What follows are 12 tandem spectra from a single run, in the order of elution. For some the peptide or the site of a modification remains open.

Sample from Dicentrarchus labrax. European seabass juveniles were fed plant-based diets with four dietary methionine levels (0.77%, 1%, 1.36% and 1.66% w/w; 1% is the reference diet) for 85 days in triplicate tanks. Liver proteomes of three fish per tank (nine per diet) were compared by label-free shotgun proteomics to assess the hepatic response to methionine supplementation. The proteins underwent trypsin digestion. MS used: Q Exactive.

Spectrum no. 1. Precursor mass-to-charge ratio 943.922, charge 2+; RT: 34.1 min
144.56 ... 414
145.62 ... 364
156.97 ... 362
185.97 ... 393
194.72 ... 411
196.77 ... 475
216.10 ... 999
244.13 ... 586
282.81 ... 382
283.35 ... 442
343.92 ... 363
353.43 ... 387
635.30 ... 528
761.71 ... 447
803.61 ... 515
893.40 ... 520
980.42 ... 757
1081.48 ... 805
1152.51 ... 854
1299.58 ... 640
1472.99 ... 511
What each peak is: 635.30: y6; 893.40: y9 +GSN; 980.42: y10 +S; 1081.48: y11 +T; 1152.51: y12 +A; 1299.58: y13 +F; 216.10: b2 +SQ; 244.13: int(SGV)
ID: SQSGVEFATSGSNNTDTGK (0.90)
Mods: none; Matched intensity: 51%; Cleavages seen: 7 of 18; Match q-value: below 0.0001; Stretches of unproven order: S1-Q2, S3-E6, G11-N13, N14-K19

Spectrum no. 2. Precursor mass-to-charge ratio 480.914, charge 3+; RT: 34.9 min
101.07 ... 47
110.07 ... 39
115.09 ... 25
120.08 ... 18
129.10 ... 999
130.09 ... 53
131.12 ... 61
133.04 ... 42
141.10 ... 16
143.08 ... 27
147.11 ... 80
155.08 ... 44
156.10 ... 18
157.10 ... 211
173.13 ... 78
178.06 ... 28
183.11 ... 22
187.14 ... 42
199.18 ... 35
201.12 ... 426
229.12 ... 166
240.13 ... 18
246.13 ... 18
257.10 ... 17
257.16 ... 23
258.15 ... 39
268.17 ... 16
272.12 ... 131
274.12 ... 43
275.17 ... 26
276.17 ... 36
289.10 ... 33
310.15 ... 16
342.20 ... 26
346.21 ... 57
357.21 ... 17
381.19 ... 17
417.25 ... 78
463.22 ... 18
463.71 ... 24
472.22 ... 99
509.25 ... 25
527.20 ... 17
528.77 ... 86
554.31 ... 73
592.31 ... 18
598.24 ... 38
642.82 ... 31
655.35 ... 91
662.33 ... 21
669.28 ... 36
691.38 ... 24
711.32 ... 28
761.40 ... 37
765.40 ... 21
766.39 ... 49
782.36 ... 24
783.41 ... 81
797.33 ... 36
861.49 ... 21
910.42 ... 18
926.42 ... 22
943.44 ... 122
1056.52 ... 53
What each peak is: 147.11: y1 +K; 275.17: y2 +Q; 346.21: y3 +A; 417.25: y4 +A; 554.31: y5 +H; 655.35: y6 +T; 783.41: y7 +Q; 943.44: y8 +C[Carbamidomethyl]; 472.22: y8(2+); 1056.52: y9 +L; 528.77: y9(2+); 642.82: y11(2+) +DI; 157.10: b2 +GV; 272.12: b3 +D; 130.09: y1-17; 257.16: y2-18; 258.15: y2-17; 765.40: y7-18; 766.39: y7-17; 926.42: y8-17; 463.22: y8-18(2+); 463.71: y8-17(2+); 129.10: a2; 115.09: int(AA-28); 143.08: int(AA); 201.12: int(DI-28); 229.12: int(DI); 246.13: int(LC[Carbamidomethyl]-28); 274.12: int(LC[Carbamidomethyl]); 289.10: int(C[Carbamidomethyl]Q); 310.15: int(THA); 342.20: int(DIL); 381.19: int(THAA); 527.20: int(C[Carbamidomethyl]QTH); 101.07: imm. Q; 110.07: imm. H; 133.04: imm. C(cam)
ID: GVDILC[Carbamidomethyl]QTHAAQK (0.99)
Mods: carbamidomethylation on C6; Matched intensity: 81%; Cleavages seen: 11 of 12; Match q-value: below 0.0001; Stretches of unproven order: G1-V2

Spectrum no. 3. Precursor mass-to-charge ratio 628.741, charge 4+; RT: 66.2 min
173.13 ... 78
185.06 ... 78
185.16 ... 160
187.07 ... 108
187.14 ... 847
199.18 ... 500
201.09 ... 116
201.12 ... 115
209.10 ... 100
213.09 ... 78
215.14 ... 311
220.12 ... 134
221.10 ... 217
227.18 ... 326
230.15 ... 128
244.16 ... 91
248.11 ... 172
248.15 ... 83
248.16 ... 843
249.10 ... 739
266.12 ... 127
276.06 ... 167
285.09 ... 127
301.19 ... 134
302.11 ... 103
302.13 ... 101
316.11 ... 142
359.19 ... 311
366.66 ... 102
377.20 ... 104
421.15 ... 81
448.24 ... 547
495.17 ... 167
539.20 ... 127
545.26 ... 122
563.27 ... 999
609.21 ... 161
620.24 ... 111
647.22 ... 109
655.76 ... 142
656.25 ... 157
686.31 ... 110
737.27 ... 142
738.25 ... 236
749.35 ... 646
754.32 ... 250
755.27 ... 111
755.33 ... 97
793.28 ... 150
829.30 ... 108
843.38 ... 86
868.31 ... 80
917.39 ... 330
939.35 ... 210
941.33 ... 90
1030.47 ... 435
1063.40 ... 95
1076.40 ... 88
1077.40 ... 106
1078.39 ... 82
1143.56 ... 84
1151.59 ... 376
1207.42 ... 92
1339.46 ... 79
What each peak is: 248.16: y2 +TK; 377.20: y3 +E; 448.24: y4 +A; 563.27: y5 +D; 749.35: y6 +W; 266.12: b2 +QH; 755.27: b6; 230.15: y2-18; 359.19: y3-18; 545.26: y5-18; 366.66: y6-17(2+); 248.11: b2-18; 249.10: b2-17; 495.17: b4-17; 609.21: b5-17; 737.27: b6-18; 738.25: b6-17; 868.31: b7-18; 939.35: b8-18; 1076.40: b9-18; 539.20: b9-17(2+); 620.24: b10-18(2+); 655.76: b11-18(2+); 656.25: b11-17(2+); 793.28: b13-18(2+); 187.07: int(DA); 201.09: int(AE); 209.10: int(AH); 276.06: int(C[Carbamidomethyl]D); 302.11: int(WD); 302.13: int(AET); 316.11: int(DAE); 1077.40: b9-18+i
ID: QHMDNEMAHYAC[Carbamidomethyl]DC[Carbamidomethyl]WDAETK (0.90)
Mods: carbamidomethylation on C12 and carbamidomethylation on C14; Matched intensity: 57%; Cleavages seen: 7 of 19; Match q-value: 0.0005; Stretches of unproven order: Q1-H2, M3-E6, M7-C14, T19-K20

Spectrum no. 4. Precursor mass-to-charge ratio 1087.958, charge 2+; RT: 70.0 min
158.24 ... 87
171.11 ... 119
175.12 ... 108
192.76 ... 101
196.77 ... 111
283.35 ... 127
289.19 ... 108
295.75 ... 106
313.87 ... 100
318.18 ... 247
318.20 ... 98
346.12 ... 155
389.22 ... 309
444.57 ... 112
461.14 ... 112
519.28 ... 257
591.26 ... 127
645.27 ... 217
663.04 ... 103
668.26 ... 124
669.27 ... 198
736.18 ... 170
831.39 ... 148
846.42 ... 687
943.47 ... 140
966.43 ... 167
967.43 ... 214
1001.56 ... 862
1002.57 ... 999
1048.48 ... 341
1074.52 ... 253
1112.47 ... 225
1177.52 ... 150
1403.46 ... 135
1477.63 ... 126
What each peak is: 289.19: y3 +AAK; 519.28: y5 +TE; 846.42: y8 +PTE; 1048.48: y10 +SD; 1177.52: y11 +E; 171.11: b2 +AV; 318.18: b3 +F; 389.22: b4 +A
ID: AVFAMDDM[Oxidation]TESDPTETEAAK (0.55) / AVFAM[Oxidation]DDMTESDPTETEAAK (0.35)
Positional isomers that this scan does not fully resolve.

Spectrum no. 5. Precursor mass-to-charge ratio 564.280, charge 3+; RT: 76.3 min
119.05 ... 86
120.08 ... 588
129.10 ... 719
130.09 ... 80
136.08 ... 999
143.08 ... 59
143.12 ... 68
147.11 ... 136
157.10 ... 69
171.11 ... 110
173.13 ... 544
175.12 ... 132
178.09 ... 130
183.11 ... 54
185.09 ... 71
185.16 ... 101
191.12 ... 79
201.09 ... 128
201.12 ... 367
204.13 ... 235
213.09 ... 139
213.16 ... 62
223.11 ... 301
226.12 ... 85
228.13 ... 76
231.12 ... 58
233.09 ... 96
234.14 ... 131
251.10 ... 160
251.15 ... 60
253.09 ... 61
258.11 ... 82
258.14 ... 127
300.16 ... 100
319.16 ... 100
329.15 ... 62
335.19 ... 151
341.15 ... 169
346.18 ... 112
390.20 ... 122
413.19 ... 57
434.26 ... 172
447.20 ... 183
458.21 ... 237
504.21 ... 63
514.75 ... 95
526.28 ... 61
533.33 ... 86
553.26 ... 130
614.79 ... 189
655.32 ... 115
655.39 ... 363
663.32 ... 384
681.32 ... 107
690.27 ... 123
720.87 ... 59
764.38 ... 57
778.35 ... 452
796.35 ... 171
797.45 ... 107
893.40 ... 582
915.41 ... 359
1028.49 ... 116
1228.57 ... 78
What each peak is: 175.12: y1 +R; 778.35: y7; 915.41: y8 +H; 458.21: y8(2+); 1228.57: y11 +AEL; 614.79: y11(2+); 720.87: y13(2+) +LV; 764.38: y14(2+) +S; 251.10: b2 +YS; 514.75: b9(2+); 655.32: y12-18(2+); 233.09: b2-18; 346.18: b3-18; 223.11: a2; 228.13: int(GGI); 300.16: int(VAE); 136.08: imm. Y
ID: YSLVAELHDGGIC[Carbamidomethyl]TR (0.99)
Mods: carbamidomethylation on C13; Matched intensity: 32%; Cleavages seen: 7 of 14; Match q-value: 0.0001; Stretches of unproven order: L3-V4, A5-L7, G10-T14

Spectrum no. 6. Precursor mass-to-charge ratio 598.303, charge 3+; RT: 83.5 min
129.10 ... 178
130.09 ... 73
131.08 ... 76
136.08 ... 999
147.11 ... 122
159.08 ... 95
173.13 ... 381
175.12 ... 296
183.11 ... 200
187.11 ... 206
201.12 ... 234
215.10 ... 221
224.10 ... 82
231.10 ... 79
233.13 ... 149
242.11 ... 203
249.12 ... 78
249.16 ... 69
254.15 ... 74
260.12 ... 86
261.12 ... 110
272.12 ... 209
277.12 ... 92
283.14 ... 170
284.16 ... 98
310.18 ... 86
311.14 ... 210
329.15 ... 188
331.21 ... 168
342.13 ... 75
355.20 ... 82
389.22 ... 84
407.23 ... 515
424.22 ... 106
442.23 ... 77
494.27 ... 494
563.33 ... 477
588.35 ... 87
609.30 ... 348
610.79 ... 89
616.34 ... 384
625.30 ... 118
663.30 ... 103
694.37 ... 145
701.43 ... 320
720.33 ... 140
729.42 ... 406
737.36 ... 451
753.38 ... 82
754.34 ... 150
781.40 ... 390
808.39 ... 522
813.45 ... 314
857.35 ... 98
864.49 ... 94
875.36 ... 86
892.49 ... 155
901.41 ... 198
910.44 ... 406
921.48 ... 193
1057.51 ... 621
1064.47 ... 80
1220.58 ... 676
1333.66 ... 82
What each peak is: nothing assigned
ID: unknown
Part of the spectrum fits: VDATEETELAQDYGVR, charge 3, m/z 599.28; its peaks: 175.12: y1; 215.10: b2; 331.21: y3; 494.27: y4; 609.30: y5; 737.36: y6; 808.39: y7; 875.36: b8; 921.48: y8

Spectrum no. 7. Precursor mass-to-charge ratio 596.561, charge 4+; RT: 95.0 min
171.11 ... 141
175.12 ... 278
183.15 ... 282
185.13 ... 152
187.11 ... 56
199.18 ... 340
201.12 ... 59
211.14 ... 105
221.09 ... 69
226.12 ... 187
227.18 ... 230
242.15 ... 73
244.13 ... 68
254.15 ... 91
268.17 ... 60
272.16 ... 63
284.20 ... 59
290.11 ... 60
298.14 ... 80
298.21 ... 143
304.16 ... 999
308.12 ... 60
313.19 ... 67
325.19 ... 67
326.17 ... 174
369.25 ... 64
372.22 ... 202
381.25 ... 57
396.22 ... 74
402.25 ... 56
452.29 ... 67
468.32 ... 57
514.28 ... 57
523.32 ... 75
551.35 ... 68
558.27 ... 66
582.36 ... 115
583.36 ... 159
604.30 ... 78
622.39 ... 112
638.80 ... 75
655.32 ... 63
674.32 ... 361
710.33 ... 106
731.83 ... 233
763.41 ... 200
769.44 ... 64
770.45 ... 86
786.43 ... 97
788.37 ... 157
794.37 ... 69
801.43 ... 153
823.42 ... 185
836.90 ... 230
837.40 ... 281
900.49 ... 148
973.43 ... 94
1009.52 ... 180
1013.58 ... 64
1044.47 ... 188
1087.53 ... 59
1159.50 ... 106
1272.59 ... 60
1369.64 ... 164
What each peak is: 175.12: y1 +R; 304.16: y2 +E; 794.37: y6; 638.80: y10(2+); 674.32: y11(2+) +A; 731.83: y12(2+) +D; 788.37: y13(2+) +L; 836.90: y14(2+) +P; 558.27: y14(3+); 227.18: b2 +LL; 298.21: b3 +A; 468.32: b5 +VA; 622.39: b7-18; 786.43: b16-18(2+); 199.18: a2; 171.11: int(AV); 183.15: int(PL-28); 185.13: int(LA); 211.14: int(PL); 226.12: int(AAT-18); 242.15: int(AVA); 244.13: int(AAT); 284.20: int(LAV); 326.17: int(PLD); 837.40: y14(2+)+i
ID: LLAVAATAPLDAPNRDEVFDER (0.98)
Mods: none; Matched intensity: 57%; Cleavages seen: 11 of 21; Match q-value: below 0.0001; Stretches of unproven order: V4-A5, A6-A8, P13-D16, E17-D20
Further peaks fit a co-eluting peptide: QAIVDKVPSVSSSALVSSLHMVK, charge 4, m/z 596.33; its peaks: 313.19: b3; 514.28: y4; 801.43: y7; 900.49: y8; 1013.58: y9

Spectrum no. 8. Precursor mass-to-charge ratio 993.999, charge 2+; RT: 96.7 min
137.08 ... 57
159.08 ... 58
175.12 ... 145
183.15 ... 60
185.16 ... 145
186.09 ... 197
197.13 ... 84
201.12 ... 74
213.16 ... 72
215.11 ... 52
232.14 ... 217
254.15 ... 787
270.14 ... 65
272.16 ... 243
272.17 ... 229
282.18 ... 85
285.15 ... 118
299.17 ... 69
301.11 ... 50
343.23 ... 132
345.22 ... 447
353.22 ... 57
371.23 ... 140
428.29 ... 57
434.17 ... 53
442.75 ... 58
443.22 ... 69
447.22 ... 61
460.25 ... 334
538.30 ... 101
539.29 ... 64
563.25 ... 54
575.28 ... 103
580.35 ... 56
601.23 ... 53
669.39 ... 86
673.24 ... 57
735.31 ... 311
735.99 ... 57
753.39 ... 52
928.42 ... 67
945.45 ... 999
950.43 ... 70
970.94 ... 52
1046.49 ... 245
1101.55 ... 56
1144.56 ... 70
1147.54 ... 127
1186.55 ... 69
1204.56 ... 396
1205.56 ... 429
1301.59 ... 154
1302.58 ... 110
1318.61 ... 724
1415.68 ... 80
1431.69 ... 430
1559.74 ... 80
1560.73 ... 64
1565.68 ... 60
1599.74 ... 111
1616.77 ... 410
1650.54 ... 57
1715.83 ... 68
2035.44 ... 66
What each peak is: 175.12: y1 +R; 232.14: y2 +G; 345.22: y3 +I; 460.25: y4 +D; 575.28: y5 +D; 735.31: y6 +C[Carbamidomethyl]; 945.45: y8 +PI; 1046.49: y9 +T; 1147.54: y10 +T; 1204.56: y11 +G; 1318.61: y12 +N; 1431.69: y13 +L; 1559.74: y14 +Q; 1616.77: y15 +G; 1715.83: y16 +V; 159.08: b2 +AS; 272.16: b3 +L; 371.23: b4 +V; 669.39: b7 +GQL; 215.11: y2-17; 443.22: y4-17; 928.42: y8-17; 1186.55: y11-18; 1599.74: y15-17; 254.15: b3-18; 353.22: b4-18; 538.30: b6-18; 539.29: b6-17; 343.23: a4; 185.16: int(LV-28); 186.09: int(GQ); 201.12: int(SL); 213.16: int(LV); 285.15: int(VGQ); 299.17: int(GQL); 601.23: int(PIC[Carbamidomethyl]DD); 1205.56: y11+i
ID: ASLVGQLNGTTPIC[Carbamidomethyl]DDIGR (0.99)
Mods: carbamidomethylation on C14; Matched intensity: 81%; Cleavages seen: 16 of 18; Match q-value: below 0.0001; Stretches of unproven order: A1-S2, P12-I13

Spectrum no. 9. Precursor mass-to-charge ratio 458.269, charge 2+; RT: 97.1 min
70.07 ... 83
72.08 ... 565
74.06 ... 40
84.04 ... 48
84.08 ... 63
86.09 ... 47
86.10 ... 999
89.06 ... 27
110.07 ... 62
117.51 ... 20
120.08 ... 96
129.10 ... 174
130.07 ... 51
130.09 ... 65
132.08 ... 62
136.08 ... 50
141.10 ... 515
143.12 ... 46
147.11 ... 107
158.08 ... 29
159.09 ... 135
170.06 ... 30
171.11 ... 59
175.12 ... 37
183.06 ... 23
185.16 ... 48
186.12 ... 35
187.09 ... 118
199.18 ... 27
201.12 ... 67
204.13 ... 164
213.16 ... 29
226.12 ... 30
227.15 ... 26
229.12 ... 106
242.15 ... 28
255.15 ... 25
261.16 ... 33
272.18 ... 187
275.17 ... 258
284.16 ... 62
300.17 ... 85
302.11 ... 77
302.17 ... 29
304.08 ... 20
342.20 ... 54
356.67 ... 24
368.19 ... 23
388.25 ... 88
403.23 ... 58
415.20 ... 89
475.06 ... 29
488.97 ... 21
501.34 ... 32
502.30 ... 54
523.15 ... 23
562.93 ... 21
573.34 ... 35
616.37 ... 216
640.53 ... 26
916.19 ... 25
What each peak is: 147.11: y1 +K; 204.13: y2 +G; 275.17: y3 +A; 388.25: y4 +I; 501.34: y5 +L; 616.37: y6 +D; 300.17: b2 +LW; 415.20: b3 +D; 129.10: y1-18; 130.09: y1-17; 186.12: y2-18; 272.18: a2; 201.12: int(DL-28); 229.12: int(DL); 242.15: int(IAG); 302.11: int(WD); 342.20: int(DLI); 84.08: imm. K-17; 86.10: imm. L/I; 159.09: imm. W
ID: LWDLIAGK (0.99)
Mods: none; Matched intensity: 53%; Cleavages seen: 6 of 7; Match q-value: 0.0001; Stretches of unproven order: L1-W2
Further peaks fit a co-eluting peptide: TTVLSTVVAVAANK, charge 3, m/z 458.60; its peaks: 261.16: y2; 302.17: b3; 403.23: y4; 502.30: y5; 573.34: y6

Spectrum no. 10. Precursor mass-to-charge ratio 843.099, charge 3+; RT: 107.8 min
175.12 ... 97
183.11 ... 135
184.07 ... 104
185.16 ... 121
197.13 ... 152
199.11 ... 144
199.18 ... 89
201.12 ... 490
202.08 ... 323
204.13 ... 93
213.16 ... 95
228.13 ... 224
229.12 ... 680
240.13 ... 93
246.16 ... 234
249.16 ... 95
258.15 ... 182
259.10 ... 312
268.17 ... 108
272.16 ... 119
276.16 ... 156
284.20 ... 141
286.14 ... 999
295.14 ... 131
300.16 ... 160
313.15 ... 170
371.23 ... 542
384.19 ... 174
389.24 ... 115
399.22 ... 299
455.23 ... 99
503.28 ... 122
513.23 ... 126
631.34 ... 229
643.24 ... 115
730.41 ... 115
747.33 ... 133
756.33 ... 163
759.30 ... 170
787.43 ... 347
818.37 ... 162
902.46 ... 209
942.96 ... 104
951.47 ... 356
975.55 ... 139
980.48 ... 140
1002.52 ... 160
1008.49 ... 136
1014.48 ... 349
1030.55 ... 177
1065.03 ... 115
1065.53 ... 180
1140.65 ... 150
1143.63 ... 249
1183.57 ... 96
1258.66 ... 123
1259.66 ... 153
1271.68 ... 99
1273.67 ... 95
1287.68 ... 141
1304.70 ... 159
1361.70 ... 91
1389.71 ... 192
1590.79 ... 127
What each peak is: 276.16: y2 +EK; 389.24: y3 +L; 631.34: y6 +GNA; 730.41: y7 +V; 787.43: y8 +G; 902.46: y9 +D; 1030.55: y10 +K; 1143.63: y11 +L; 1258.66: y12 +D; 1389.71: y13 +M; 951.47: y18(2+); 1008.49: y19(2+) +N; 1065.03: y20(2+) +I; 229.12: b2 +VE; 286.14: b3 +G; 399.22: b4 +I; 371.23: y3-18; 942.96: y18-17(2+); 201.12: a2; 258.15: a3; 199.11: int(PT); 228.13: int(IN); 284.20: int(GII); 295.14: int(NPT-18); 300.16: int(EGI); 313.15: int(NPT); 384.19: int(PTNA); 513.23: int(PTNAE); 1065.53: y20(2+)+i; 1259.66: y12+i
ID: VEGIINPTNAEMDLKDGVGNALEK (0.99)
Mods: none; Matched intensity: 60%; Cleavages seen: 15 of 23; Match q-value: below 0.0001; Stretches of unproven order: V1-E2, P7-E11, G19-A21, E23-K24
Further peaks fit a co-eluting peptide: FNDEHIPDSPFIVPVASPSDDAR, charge 3, m/z 842.41; its peaks: 175.12: y1; 246.16: y2; 643.24: b5; 747.33: y7; 756.33: b6; 818.37: y8; 1014.48: y10

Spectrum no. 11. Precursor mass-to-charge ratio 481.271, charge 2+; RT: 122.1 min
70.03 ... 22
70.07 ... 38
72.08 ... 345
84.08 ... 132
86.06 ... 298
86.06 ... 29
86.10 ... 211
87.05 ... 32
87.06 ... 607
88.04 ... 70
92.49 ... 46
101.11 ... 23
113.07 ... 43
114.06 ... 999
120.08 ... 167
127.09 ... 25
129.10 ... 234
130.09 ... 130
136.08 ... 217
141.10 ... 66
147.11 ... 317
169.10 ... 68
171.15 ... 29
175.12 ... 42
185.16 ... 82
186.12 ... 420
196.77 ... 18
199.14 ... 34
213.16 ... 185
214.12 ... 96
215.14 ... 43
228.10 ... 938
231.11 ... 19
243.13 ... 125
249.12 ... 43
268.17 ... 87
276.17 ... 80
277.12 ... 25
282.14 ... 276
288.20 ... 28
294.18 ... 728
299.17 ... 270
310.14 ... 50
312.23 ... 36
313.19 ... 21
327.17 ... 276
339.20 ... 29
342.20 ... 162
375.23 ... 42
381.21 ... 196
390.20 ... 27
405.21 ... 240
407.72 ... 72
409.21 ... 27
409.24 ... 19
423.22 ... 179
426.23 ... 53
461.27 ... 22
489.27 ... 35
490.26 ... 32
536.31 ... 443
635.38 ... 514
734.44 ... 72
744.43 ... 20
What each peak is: 147.11: y1 +K; 294.18: y2 +F; 423.22: y3 +E; 536.31: y4 +L; 635.38: y5 +V; 734.44: y6 +V; 114.06: b1 +[Acetyl]-A; 228.10: b2 +N; 327.17: b3 +V; 426.23: b4 +V; 129.10: y1-18; 130.09: y1-17; 276.17: y2-18; 405.21: y3-18; 310.14: b3-17; 409.21: b4-17; 86.06: a1; 299.17: a3; 171.15: int(VV-28); 185.16: int(VL-28); 186.12: int(NV-28); 199.14: int(VV); 213.16: int(VL); 214.12: int(NV); 215.14: int(LE-28); 243.13: int(LE); 249.12: int(EF-28); 277.12: int(EF); 312.23: int(VVL); 313.19: int(NVV); 342.20: int(VLE); 390.20: int(LEF); 489.27: int(VLEF); 72.08: imm. V; 84.08: imm. K-17; 86.10: imm. L/I; 87.06: imm. N; 101.11: imm. K; 120.08: imm. F
ID: [Acetyl]-ANVVLEFK (0.99)
Mods: acetylation on the N-terminus; Matched intensity: 85%; Cleavages seen: 7 of 7; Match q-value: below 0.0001; Stretches of unproven order: none

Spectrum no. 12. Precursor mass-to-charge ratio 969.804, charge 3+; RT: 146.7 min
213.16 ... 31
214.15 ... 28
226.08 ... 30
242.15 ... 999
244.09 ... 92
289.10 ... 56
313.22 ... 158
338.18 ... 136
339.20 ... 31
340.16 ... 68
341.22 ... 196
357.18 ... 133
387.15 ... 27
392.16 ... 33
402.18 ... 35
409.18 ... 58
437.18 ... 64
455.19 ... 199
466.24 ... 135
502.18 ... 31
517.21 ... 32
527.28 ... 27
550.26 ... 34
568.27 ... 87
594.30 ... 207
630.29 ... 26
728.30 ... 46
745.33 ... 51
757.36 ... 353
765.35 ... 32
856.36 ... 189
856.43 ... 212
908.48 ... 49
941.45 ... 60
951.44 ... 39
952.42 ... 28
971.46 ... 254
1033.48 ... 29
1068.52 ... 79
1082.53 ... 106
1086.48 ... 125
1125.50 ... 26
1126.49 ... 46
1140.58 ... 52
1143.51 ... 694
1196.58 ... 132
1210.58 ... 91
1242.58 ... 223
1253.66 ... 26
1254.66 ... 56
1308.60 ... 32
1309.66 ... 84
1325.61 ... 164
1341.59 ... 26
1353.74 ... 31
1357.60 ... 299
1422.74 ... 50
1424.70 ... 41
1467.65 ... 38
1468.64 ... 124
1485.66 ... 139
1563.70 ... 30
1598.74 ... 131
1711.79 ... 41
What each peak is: 338.18: y2 +YR; 466.24: y3 +Q; 594.30: y4 +Q; 757.36: y5 +Y; 856.43: y6 +V; 971.46: y7 +D; 1086.48: y8 +D; 1143.51: y9 +G; 1242.58: y10 +V; 1357.60: y11 +D; 1485.66: y12 +Q; 1598.74: y13 +L; 242.15: b3 +AAV; 341.22: b4 +V; 908.48: b10; 1068.52: b11 +C[Carbamidomethyl]; 1196.58: b12 +Q; 1309.66: b13 +I; 1422.74: b14 +L; 1125.50: y9-18; 1126.49: y9-17; 1467.65: y12-18; 1468.64: y12-17; 214.15: a3; 313.22: a4; 244.09: int(QD); 289.10: int(C[Carbamidomethyl]Q); 340.16: int(PGGQ); 357.18: int(QDL); 387.15: int(DVGD); 402.18: int(LC[Carbamidomethyl]Q); 455.19: int(PGGQD); 517.21: int(QDLC[Carbamidomethyl]); 568.27: int(PGGQDL)
ID: AAVVPGGQDLC[Carbamidomethyl]QILQDVGDDVYQQYR (0.99)
Mods: carbamidomethylation on C11; Matched intensity: 79%; Cleavages seen: 17 of 25; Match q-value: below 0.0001; Stretches of unproven order: A1-V3, P5-L10, Y25-R26